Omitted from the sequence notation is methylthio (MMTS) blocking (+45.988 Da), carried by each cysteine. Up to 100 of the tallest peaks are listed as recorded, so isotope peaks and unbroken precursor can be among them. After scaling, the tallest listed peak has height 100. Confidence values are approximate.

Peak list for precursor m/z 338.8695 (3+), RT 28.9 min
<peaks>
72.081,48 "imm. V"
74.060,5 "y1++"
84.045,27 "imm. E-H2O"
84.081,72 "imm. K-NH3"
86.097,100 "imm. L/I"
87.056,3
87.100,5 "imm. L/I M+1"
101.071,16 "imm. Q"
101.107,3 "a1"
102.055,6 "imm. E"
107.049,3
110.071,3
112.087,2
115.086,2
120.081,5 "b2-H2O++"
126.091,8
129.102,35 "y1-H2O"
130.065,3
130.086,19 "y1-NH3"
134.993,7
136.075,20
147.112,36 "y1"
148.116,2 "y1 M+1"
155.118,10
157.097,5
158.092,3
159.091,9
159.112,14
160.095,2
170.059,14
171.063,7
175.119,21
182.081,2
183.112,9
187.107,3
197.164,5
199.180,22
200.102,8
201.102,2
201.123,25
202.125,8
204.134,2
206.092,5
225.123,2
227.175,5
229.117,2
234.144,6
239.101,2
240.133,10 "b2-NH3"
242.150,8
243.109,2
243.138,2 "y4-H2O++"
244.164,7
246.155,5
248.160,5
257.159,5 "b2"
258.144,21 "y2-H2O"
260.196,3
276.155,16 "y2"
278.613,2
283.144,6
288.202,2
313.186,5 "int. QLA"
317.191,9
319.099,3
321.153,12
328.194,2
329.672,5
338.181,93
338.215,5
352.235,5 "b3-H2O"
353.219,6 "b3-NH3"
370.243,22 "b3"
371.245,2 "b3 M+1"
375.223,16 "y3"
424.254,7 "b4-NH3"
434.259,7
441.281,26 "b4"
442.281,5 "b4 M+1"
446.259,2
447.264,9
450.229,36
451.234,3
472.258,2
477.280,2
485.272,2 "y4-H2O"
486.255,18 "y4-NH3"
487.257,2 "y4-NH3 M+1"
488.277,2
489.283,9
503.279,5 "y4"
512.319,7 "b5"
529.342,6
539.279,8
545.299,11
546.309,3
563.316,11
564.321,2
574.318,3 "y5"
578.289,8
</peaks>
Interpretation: KQLAAQVEK (99%)
Mods: none; Elemental formula: C44H79N13O14; Intensity explained: 51%; Source protein: Processing of GAS1 and ALP protein 2 (PGA2, P53903); Location: 48-56; Protein's organism: Saccharomyces cerevisiae; Neutral mass: 1013.587 Da

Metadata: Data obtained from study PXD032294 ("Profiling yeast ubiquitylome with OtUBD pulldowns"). Species sampled: Saccharomyces cerevisiae. Conditions of this sample: material: whole cell lysate, affinity pulldown eluate; medium: YPD; time: mid-exponential phase. The proteins were cleaved with trypsin. Measured on Q Exactive.